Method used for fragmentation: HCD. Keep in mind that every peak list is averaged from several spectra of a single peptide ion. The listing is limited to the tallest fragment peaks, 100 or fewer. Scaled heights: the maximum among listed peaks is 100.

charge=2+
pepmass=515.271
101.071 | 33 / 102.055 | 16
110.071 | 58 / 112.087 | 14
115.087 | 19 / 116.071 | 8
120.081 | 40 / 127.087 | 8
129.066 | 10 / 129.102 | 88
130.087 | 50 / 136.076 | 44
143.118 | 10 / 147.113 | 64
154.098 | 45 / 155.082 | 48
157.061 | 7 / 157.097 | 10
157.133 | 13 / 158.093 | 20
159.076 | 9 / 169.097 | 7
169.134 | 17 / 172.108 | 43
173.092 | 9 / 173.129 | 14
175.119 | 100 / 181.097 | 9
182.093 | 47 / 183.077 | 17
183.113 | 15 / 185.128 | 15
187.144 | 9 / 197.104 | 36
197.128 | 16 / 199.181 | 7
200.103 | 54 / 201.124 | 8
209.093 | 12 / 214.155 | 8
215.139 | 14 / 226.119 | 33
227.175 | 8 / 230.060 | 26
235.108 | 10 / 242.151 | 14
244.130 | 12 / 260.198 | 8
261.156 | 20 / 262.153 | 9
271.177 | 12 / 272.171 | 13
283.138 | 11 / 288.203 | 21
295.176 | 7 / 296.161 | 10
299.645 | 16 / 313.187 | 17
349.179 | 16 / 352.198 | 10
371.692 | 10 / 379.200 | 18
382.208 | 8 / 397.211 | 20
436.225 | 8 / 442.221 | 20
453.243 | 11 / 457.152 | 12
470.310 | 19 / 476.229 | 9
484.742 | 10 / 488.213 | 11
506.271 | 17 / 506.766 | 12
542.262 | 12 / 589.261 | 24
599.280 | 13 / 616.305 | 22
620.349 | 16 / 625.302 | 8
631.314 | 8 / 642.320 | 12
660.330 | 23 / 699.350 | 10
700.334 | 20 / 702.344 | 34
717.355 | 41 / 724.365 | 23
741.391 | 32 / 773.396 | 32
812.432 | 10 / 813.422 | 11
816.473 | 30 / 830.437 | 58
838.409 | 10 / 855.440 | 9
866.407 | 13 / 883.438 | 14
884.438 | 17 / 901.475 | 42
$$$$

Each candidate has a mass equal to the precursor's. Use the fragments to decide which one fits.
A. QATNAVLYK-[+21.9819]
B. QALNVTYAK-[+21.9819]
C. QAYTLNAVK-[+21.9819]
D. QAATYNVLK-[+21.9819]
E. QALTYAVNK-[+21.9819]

QALTYAVNK-[+21.9819], labeled E. Ion types: b and y; matched: 4 for A, 6 for B, 5 for C, 4 for D and 10 for E.

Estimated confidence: confident, 99%
What each peak is:
| m/z | ion |
|---|---|
| 830.437 | y7 |
| 200.103 | b2 |
| 182.093 | b2-H2O |
| 136.076 | Y immonium |
| 172.108 | a2 |
| 901.475 | y8 |
| 717.355 | y6 |
| 101.071 | a1 |
| 616.305 | y5 |
| 397.211 | b4-NH3 |
| 700.334 | y6-NH3 |
| 506.271 | p-H2O++ |
| 313.187 | b3 |
| 183.077 | b2-NH3 |
| 599.280 | y5-NH3 |
| 506.766 | p-H2O++ M+1 |
| 283.138 | y2 |
| 453.243 | y4 |
| 812.432 | y7-H2O |
| 699.350 | y6-H2O |
| 296.161 | b3-NH3 |
| 382.208 | y3 |
| 631.314 | b6-NH3 |
| 295.176 | b3-H2O |
| 169.097 | y1 |